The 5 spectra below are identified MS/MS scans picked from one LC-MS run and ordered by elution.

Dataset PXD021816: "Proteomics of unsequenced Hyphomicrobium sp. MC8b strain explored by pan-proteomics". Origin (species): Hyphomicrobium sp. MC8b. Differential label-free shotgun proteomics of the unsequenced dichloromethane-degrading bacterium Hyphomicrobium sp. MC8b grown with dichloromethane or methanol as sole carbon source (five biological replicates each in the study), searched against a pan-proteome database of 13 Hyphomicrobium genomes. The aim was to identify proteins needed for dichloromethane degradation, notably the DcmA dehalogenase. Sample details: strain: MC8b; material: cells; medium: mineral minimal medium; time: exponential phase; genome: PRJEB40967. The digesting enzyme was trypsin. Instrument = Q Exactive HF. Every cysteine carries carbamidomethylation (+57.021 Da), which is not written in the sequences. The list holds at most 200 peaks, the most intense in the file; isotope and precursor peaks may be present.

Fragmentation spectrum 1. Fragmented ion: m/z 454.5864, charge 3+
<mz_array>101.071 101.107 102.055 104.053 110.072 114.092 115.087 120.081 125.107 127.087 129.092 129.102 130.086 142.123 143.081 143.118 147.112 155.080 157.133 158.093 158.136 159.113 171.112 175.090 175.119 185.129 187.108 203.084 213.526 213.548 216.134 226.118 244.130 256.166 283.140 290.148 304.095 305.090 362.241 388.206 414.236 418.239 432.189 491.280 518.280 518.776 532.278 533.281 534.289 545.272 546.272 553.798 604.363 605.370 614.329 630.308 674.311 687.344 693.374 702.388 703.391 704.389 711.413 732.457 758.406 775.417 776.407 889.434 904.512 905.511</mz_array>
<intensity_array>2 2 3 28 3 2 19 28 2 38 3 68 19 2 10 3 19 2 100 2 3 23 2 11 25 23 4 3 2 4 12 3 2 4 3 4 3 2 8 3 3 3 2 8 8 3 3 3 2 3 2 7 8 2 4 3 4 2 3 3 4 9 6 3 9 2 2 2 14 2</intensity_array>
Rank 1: AIAAMGDKIESKK (firm, 99%)
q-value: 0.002
Labelled peaks: y1+ +K = 147.112 | y3+ +SK = 362.241 | y4+ +E = 491.280 | y5+ +I = 604.363 | y6+ +K = 732.457 | y8+ +GD = 904.512 | y9++ +M = 518.280 | y10++ +A = 553.798 | b2+ +AI = 185.129 | b3+ +A = 256.166 | y1-H2O+ = 129.102 | y1-NH3+ = 130.086 | a2+ = 157.133 | int. AA-CO = 115.087 | int. AA = 143.081 | int. AM-CO = 175.090 | int. AM = 203.084 | int. SK = 216.134 | int. DK = 244.130 | int. MGD = 304.095 | int. GDKI = 414.236 | int. MGDK = 432.189 | Imm-K = 101.107 | Imm-E = 102.055 | Imm-M = 104.053 | a2+ isotope = 158.136 | y5+ isotope = 605.370 | y8+ isotope = 905.511

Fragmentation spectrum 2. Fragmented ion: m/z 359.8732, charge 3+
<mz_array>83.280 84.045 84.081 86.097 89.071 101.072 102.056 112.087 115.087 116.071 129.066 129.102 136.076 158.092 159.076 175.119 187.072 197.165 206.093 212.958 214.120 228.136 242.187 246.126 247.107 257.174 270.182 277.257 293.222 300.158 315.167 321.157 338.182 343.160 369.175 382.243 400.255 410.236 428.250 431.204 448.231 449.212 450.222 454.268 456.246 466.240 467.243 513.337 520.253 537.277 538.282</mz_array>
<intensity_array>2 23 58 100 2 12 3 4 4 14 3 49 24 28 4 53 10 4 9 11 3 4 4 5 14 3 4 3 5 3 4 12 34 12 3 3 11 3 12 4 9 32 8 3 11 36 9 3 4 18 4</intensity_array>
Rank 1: IKGELAQYR (firm, 98%)
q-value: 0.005
Labelled peaks: y1+ +R = 175.119 | y2+ +Y = 338.182 | y3+ +Q = 466.240 | y4+ +A = 537.277 | b2+ +IK = 242.187 | b4+ +GE = 428.250 | y1-NH3+ = 158.092 | y2-NH3+ = 321.157 | y3-H2O+ = 448.231 | y3-NH3+ = 449.212 | y4-NH3+ = 520.253 | b4-H2O+ = 410.236 | a4+ = 400.255 | int. GE-CO = 159.076 | int. GE = 187.072 | int. GEL = 300.158 | int. KGE = 315.167 | Imm-E-H2O = 84.045 | Imm-K-NH3 = 84.081 | Imm-L/I = 86.097 | Imm-Q = 101.072 | Imm-E = 102.056 | Imm-R-NH3 = 112.087 | Imm-Y = 136.076 | y3+ isotope = 467.243 | y4+ isotope = 538.282

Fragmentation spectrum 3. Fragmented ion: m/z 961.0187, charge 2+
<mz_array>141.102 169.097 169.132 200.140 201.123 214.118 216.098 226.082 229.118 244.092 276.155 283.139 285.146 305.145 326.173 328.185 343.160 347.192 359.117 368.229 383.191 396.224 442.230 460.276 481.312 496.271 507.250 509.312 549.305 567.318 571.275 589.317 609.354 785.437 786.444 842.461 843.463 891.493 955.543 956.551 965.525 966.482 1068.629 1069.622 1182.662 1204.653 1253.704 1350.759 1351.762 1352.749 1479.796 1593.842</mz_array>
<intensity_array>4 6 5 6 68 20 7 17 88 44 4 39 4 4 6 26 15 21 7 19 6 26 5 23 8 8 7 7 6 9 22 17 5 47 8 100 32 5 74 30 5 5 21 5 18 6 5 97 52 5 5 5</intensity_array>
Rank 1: DLVNEPANILGPVELAEK (firm, 99%)
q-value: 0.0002
Labelled peaks: y2+ +EK = 276.155 | y3+ +A = 347.192 | y4+ +L = 460.276 | y5+ +E = 589.317 | y7+ +PV = 785.437 | y8+ +G = 842.461 | y9+ +L = 955.543 | y10+ +I = 1068.629 | y11+ +N = 1182.662 | y12+ +A = 1253.704 | y13+ +P = 1350.759 | y14+ +E = 1479.796 | y15+ +N = 1593.842 | b2+ +DL = 229.118 | b3+ +V = 328.185 | b4+ +N = 442.230 | b5+ +E = 571.275 | b9+ = 966.482 | a2+ = 201.123 | int. PA-CO = 141.102 | int. PA = 169.097 | int. VN = 214.118 | int. NE-CO = 216.098 | int. NE-H2O = 226.082 | int. NE = 244.092 | int. PAN = 283.139 | int. PVE = 326.173 | int. VNE = 343.160 | int. GPVE = 383.191 | int. PANI = 396.224 | y7+ isotope = 786.444 | y8+ isotope = 843.463 | y9+ isotope = 956.551 | y13+ isotope = 1351.762

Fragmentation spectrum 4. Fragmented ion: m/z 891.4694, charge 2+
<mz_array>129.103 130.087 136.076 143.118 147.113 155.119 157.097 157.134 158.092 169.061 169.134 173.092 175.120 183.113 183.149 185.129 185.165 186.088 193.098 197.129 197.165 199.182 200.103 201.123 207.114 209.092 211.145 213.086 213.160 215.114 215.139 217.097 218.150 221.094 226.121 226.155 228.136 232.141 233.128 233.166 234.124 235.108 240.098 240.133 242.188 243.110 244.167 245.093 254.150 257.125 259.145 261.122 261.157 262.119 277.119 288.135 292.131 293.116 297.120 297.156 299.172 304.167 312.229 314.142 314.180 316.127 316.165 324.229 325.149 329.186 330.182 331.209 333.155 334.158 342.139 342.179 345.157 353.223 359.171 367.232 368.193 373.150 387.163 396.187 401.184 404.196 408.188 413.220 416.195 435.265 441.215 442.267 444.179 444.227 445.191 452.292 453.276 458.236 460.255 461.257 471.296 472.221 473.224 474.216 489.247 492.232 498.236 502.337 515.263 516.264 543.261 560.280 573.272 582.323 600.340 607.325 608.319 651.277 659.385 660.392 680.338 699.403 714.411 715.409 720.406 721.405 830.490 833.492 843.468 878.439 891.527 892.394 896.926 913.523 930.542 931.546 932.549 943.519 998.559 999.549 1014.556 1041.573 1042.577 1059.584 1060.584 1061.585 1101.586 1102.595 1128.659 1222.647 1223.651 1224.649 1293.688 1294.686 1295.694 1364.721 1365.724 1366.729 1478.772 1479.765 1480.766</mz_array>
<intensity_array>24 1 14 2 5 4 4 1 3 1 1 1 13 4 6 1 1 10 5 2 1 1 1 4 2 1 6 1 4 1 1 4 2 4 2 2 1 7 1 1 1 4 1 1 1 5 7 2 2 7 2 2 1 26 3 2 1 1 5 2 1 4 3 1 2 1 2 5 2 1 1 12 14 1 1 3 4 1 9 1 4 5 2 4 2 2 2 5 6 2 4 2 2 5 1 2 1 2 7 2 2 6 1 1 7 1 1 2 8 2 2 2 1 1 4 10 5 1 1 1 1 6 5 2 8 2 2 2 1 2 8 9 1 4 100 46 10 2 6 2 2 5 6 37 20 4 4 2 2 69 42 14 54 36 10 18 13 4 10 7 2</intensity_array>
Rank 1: GVFNAAYEPLLFEVGR (firm, 99%)
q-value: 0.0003
Labelled peaks: y1+ +R = 175.120 | y2+ +G = 232.141 | y3+ +V = 331.209 | y4+ +E = 460.255 | y5+ +F = 607.325 | y6+ +L = 720.406 | y7+ +L = 833.492 | y8+ +P = 930.542 | y9+ +E = 1059.584 | y10+ +Y = 1222.647 | y11+ +A = 1293.688 | y12+ +A = 1364.721 | y13+ +N = 1478.772 | b2+ +GV = 157.097 | b3+ +F = 304.167 | b5+ +NA = 489.247 | b6+ +A = 560.280 | y1-NH3+ = 158.092 | y2-NH3+ = 215.114 | y3-NH3+ = 314.180 | y8-NH3+ = 913.523 | y9-H2O+ = 1041.573 | b4-NH3+ = 401.184 | b5-NH3+ = 472.221 | b6-NH3+ = 543.261 | a2+ = 129.103 | int. PL-CO = 183.149 | int. NA = 186.088 | int. AY-CO = 207.114 | int. PL = 211.145 | int. FN-CO = 234.124 | int. AY = 235.108 | int. NAA = 257.125 | int. FN = 262.119 | int. FE = 277.119 | int. YE = 293.116 | int. PLL = 324.229 | int. FNA = 333.155 | int. FNAA = 404.196 | int. PLLF = 471.296 | int. PLLFE = 600.340 | Imm-Y = 136.076 | int. FNA isotope = 334.158 | y4+ isotope = 461.257 | b5-NH3+ isotope = 473.224 | y6+ isotope = 721.405 | y8+ isotope = 931.546 | y8+ 2nd isotope = 932.549 | y9-H2O+ isotope = 1042.577 | y9+ isotope = 1060.584 | y9+ 2nd isotope = 1061.585 | y10+ isotope = 1223.651 | y10+ 2nd isotope = 1224.649 | y11+ isotope = 1294.686 | y11+ 2nd isotope = 1295.694 | y12+ isotope = 1365.724 | y12+ 2nd isotope = 1366.729 | y13+ isotope = 1479.765 | y13+ 2nd isotope = 1480.766

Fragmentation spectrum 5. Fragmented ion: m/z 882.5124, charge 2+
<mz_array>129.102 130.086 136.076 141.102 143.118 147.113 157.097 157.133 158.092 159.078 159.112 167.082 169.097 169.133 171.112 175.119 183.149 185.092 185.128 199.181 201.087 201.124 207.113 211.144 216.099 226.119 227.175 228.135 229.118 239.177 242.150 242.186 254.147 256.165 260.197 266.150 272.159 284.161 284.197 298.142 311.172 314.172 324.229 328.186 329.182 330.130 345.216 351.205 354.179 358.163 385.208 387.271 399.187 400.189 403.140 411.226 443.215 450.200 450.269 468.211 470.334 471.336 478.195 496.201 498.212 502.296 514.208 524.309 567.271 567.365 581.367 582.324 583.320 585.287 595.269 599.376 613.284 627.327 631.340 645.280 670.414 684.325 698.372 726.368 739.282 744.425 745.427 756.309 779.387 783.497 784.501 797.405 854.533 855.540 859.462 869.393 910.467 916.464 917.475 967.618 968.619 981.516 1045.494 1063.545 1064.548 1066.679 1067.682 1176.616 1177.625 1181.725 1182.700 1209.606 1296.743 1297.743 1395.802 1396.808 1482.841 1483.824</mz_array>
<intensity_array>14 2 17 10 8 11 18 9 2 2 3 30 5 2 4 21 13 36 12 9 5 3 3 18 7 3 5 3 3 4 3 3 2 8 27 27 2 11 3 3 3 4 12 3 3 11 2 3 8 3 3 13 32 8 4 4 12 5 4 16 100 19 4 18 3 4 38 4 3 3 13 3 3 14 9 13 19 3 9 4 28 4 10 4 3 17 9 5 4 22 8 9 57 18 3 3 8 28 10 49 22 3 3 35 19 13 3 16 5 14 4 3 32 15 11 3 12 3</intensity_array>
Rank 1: LAPSVDDVIALAEPILK (firm, 99%)
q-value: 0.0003
Labelled peaks: y1+ +K = 147.113 | y2+ +L = 260.197 | y4+ +PI = 470.334 | y5+ +E = 599.376 | y6+ +A = 670.414 | y7+ +L = 783.497 | y8+ +A = 854.533 | y9+ +I = 967.618 | y10+ +V = 1066.679 | y11+ +D = 1181.725 | y12+ +D = 1296.743 | y13+ +V = 1395.802 | y14+ +S = 1482.841 | b2+ +LA = 185.128 | b8+ = 797.405 | b10+ +IA = 981.516 | y1-H2O+ = 129.102 | y1-NH3+ = 130.086 | y2-H2O+ = 242.186 | y5-H2O+ = 581.367 | b4-H2O+ = 351.205 | b5-H2O+ = 450.269 | b8-H2O+ = 779.387 | a2+ = 157.133 | int. ALA = 256.165 | int. PSV-H2O = 266.150 | int. PSV = 284.161 | int. VIA = 284.197 | int. AEP = 298.142 | int. LAE = 314.172 | int. PIL = 324.229 | int. DVI = 328.186 | int. VDD = 330.130 | int. ALAE = 385.208 | int. PSVD = 399.187 | int. LAEP = 411.226 | int. DDVI = 443.215 | int. PSVDDV = 613.284 | int. PSVD isotope = 400.189 | y4+ isotope = 471.336 | y7+ isotope = 784.501 | y8+ isotope = 855.540 | y9+ isotope = 968.619 | y10+ isotope = 1067.682 | y12+ isotope = 1297.743 | y13+ isotope = 1396.808